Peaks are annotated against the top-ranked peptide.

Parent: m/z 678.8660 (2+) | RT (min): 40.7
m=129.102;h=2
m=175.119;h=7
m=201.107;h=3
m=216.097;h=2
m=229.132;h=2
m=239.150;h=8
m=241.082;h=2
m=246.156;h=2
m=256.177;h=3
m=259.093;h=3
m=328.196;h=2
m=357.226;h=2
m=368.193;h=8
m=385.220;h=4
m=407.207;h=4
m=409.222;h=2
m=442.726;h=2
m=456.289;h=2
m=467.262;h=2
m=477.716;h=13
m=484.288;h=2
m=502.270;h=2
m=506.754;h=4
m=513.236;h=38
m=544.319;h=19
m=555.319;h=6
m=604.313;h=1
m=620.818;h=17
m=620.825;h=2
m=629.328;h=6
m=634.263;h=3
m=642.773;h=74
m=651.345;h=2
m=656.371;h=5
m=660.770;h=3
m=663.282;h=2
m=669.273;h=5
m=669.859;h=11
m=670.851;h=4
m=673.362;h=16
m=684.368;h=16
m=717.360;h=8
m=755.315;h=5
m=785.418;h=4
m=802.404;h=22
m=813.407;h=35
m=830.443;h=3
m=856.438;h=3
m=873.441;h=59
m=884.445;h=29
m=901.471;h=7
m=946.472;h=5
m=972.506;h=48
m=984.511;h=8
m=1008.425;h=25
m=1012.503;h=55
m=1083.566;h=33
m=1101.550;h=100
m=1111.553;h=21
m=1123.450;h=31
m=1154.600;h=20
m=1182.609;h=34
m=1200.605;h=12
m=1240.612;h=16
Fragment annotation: 175.12 = y1 +R, 246.16 = y2 +A, 544.32 = y5 +AQV, 673.36 = y6 +E, 802.40 = y7 +E, 873.44 = y8 +A, 972.51 = y9 +V, 1101.55 = y10 +E, 629.33 = y11²⁺ +R, 256.18 = b2 +VR, 385.22 = b3 +E, 484.29 = b4 +V, 555.32 = b5 +A, 684.37 = b6 +E, 813.41 = b7 +E, 407.21 = b7²⁺, 884.45 = b8 +A, 442.73 = b8²⁺, 1012.50 = b9 +Q, 506.75 = b9²⁺, 1182.61 = b11 +VA, 229.13 = y2-NH3, 328.20 = y3-NH3, 620.82 = y11-NH3²⁺, 239.15 = b2-NH3, 368.19 = b3-NH3, 467.26 = b4-NH3, 357.23 = a3, 456.29 = a4, 656.37 = a6, 785.42 = a7, 984.51 = a9, 669.86 = precursor-H2O²⁺, 241.08 = EE-H2O internal, 259.09 = EE internal
Best hit: VREVAEEAQVAR - confident, 99%
Modified residues: none
Theoretical neutral mass: 1355.7157 Da
Matched intensity: 61%
Bonds covered: 11 of 11
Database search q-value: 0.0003
Neutral mass: 1355.717 Da

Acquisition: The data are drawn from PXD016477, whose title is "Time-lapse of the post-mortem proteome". Taxonomy: Mus musculus. The sample: strain: CBB6F1; material: mandible (dentary); genotype: wild type; treatment: post-mortem at 21 °C; time: 24 h post-mortem. Protease used: trypsin. Analysis was carried out on Q Exactive.